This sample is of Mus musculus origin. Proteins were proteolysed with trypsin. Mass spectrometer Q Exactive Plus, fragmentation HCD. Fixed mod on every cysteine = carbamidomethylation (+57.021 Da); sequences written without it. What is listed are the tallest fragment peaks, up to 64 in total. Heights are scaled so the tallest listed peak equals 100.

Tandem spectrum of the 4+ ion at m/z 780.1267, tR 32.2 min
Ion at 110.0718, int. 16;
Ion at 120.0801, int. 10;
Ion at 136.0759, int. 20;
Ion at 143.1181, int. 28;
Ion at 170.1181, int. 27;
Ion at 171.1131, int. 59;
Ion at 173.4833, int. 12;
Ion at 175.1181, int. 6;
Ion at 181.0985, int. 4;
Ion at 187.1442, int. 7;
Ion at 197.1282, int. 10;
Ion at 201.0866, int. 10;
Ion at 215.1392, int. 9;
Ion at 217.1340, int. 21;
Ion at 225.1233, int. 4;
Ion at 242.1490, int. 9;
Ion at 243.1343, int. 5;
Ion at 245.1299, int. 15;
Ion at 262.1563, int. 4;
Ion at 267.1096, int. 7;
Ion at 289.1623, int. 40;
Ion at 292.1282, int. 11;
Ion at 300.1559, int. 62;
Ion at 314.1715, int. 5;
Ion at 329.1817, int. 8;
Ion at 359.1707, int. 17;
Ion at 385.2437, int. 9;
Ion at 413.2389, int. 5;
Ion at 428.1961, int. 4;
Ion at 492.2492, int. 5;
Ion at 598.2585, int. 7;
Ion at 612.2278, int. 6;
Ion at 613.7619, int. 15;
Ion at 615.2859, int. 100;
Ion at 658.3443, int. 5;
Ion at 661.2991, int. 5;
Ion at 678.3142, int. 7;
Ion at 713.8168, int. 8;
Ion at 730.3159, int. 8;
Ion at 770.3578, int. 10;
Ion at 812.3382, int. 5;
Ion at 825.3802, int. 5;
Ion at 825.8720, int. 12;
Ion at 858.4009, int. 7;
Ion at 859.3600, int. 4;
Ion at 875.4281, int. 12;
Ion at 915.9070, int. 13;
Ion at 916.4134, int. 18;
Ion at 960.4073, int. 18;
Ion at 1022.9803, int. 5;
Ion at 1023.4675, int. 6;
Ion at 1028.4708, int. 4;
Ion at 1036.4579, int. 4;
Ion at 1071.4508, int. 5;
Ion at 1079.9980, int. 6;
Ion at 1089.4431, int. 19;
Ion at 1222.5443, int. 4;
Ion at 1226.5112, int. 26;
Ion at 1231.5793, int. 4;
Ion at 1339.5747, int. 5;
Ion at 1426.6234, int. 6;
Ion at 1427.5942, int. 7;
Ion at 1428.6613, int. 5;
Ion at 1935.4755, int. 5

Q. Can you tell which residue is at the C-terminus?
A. R = arginine.

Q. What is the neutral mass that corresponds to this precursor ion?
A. Result 3116.478 Da; calc: (m/z − 1.00728) × 4.

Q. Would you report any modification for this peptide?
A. Yes. Modification(s): hydroxyisobutyrylation on K11.

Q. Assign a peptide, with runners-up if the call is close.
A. VAEIPFNSTNK(hib)YQLSIHETEDPNDNR
Confidence: 90%

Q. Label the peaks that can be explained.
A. 615.2859 is y5; 300.1559 is b3; 171.1131 is b2; 289.1623 is y2; 143.1181 is a2; 1226.5112 is y10; 217.1340 is PF-CO internal; 136.0759 is imm(Y); 1089.4431 is y9; 960.4073 is y8; 916.4134 is y15^2+ isotope; 359.1707 is PFN internal; 110.0718 is imm(H); 245.1299 is PF internal; 613.7619 is y10^2+; 915.9070 is y15^2+; 825.8720 is y14-NH3^2+; 292.1282 is YQ internal; 201.0866 is AE internal; 120.0801 is imm(F); 770.3578 is y13^2+; 385.2437 is a4; 215.1392 is EI-CO internal; 242.1490 is QL internal; 713.8168 is y12^2+; 730.3159 is y6; 329.1817 is NK(hib) internal; 267.1096 is HE internal; 598.2585 is y5-NH3; 1426.6234 is y12; 1079.9980 is y17^2+; 175.1181 is y1; 1022.9803 is y16^2+; 1071.4508 is y9-H2O; 314.1715 is AEI internal; 243.1343 is EI internal; 1339.5747 is y11; 492.2492 is NK(hib)Y internal; 825.3802 is y14-H2O^2+; 413.2389 is b4; 661.2991 is y11-H2O^2+; 859.3600 is y7; 1222.5443 is y20-NH3^2+; 225.1233 is EI-H2O internal

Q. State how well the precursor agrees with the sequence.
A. Referenced to the computed m/z of 780.1244, the error is +2.9 ppm.